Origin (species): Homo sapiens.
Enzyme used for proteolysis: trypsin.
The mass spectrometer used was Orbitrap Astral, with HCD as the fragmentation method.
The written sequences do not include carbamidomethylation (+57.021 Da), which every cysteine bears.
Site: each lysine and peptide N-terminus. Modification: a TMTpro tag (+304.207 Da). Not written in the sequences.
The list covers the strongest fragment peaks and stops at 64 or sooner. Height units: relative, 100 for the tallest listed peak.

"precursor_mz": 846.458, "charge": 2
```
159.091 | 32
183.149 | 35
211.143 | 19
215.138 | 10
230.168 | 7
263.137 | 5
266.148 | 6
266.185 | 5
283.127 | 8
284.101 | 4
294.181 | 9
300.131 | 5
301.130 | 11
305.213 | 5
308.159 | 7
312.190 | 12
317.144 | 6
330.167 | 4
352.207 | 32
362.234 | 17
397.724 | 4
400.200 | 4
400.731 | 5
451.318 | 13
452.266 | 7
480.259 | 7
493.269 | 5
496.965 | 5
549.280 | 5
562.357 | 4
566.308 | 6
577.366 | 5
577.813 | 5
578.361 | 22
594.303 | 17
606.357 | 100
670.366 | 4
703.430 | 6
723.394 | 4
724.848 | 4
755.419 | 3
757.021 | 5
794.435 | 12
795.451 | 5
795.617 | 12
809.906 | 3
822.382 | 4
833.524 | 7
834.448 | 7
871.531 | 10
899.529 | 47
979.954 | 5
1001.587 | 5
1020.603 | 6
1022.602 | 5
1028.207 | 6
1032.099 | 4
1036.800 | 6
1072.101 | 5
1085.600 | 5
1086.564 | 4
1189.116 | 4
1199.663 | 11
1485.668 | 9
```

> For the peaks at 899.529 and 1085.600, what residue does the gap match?
The gap equals 186.071 and corresponds to tryptophan (W), which has a residue mass of 186.079.

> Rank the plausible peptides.
GPFPPVWNPITY (0.98)

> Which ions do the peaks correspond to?
| m/z | ion |
|---|---|
| 283.127 | y(2) |
| 493.269 | y(4) |
| 1086.564 | y(9) |
| 362.234 | b(1) |
| 606.357 | b(3) |
| 899.529 | b(6) |
| 1085.600 | b(7) |
| 1199.663 | b(8) |
| 578.361 | a(3) |
| 871.531 | a(6) |
| 294.181 | int PPV |
| 312.190 | int PIT |
| 400.200 | int VWN |
| 480.259 | int PPVW |
| 594.303 | int PPVWN |
| 159.091 | imm(W) |
| 305.213 | tag ion |

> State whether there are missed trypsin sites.
No site was missed.

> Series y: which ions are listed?
y2, y4 and y9.

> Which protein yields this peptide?
Amine oxidase [flavin-containing] B (MAOB, P27338), residues 101 to 112.